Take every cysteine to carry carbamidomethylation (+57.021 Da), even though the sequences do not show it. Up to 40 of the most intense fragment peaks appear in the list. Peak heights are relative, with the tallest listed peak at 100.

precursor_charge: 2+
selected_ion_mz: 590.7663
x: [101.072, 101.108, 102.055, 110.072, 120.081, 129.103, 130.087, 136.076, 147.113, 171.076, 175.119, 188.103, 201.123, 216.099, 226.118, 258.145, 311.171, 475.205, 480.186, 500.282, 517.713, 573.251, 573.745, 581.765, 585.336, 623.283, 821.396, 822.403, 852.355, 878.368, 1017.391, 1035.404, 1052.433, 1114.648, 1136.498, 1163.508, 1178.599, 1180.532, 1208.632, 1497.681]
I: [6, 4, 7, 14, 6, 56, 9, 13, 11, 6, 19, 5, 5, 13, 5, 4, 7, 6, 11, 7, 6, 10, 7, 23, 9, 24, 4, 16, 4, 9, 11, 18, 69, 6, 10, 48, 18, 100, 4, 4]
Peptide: NTINDPNVAGK plus a calcium ion in place of two protons (+37.947 Da), site not determined
Confidence: tentative
Competing matches: none
What each peak is: 1180.532 [precursor]; 129.103 [y(1)-H2O]; 581.765 [precursor-H2O^2+]; 216.099 [b(2)]; 147.113 [y(1)]; 1017.391 [b(10)-NH3]; 130.087 [y(1)-NH3]; 585.336 [y(6)]; 311.171 [b(3)-H2O]; 188.103 [a(2)]; 101.108 [Imm-K]; 852.355 [y(8)]; 258.145 [y(3)-NH3]

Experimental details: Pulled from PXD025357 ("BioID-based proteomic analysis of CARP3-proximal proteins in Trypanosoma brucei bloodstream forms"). Sample organism: Trypanosoma brucei. Recorded for this sample: material: cells; time: bloodstream form. Digested with trypsin. MS instrument: Q Exactive. Fragment peaks have been charge-reduced to 1+ wherever their charge could be determined.